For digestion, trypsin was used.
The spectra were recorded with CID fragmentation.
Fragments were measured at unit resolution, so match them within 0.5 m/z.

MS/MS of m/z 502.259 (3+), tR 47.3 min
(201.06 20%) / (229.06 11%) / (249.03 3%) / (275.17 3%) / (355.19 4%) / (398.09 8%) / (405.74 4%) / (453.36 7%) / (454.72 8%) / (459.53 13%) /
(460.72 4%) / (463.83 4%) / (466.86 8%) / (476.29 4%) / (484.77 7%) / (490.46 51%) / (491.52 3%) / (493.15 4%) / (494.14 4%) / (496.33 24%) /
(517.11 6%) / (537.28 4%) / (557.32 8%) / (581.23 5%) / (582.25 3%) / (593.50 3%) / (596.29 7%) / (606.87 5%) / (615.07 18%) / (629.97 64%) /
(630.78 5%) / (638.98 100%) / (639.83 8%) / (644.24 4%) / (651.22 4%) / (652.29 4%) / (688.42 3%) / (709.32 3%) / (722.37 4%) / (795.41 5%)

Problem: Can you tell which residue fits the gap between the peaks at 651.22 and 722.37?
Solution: For a gap of 71.15, the match is alanine (A), with residue mass 71.04.

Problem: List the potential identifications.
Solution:
  DLDKLPTANFDQK | secure, 99%

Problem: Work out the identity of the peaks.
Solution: 201.06 (a_2), 229.06 (b_2), 275.17 (y_2), 484.77 (b_9++), 496.33 (parent-H2O+++), 537.28 (y_4), 629.97 (y_11-H2O++), 638.98 (y_11++), 651.22 (y_5), 722.37 (y_6)

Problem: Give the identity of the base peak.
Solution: The m/z 638.98 peak is y_11++, meaning the last 11 residues (DKLPTANFDQK), charge 2+.

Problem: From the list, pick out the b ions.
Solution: b2 and b9.

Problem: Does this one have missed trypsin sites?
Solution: Missed cleavages: 1; C-terminal to K4.

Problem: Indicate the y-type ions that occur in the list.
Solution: y2, y4, y5, y6 and y11.